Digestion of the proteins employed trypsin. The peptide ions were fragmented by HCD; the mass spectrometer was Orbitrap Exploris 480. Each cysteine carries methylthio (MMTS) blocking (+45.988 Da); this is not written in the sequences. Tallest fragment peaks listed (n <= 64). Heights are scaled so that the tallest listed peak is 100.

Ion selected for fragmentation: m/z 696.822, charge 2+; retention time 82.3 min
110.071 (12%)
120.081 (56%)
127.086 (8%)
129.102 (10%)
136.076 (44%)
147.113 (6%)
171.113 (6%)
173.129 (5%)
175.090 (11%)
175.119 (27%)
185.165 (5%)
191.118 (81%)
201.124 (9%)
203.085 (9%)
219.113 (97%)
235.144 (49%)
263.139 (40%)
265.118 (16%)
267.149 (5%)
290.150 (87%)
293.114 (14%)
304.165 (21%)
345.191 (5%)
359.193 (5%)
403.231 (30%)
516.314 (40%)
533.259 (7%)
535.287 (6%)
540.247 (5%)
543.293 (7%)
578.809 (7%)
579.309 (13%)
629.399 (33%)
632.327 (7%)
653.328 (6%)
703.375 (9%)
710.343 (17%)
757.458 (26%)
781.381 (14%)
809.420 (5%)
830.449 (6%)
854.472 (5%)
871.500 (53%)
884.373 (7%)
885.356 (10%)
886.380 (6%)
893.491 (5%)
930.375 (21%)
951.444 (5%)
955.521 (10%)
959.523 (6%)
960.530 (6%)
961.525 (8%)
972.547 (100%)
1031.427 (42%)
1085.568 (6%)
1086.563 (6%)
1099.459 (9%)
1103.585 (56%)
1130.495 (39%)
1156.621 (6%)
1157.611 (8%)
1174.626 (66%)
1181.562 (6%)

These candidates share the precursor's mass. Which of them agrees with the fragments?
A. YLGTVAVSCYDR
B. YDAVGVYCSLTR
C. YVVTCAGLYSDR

C, sequence YVVTCAGLYSDR. Per candidate, the matched b and y ions number 2 for A, 1 for B and 10 for C.

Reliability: 99%
Peak labels: 290.150 -> y2 | 235.144 -> a2 | 136.076 -> imm Y | 1031.427 -> y9 | 263.139 -> b2 | 1130.495 -> y10 | 175.119 -> y1 | 930.375 -> y8 | 710.343 -> y6 | 781.381 -> y7 | 653.328 -> y5 | 540.247 -> y4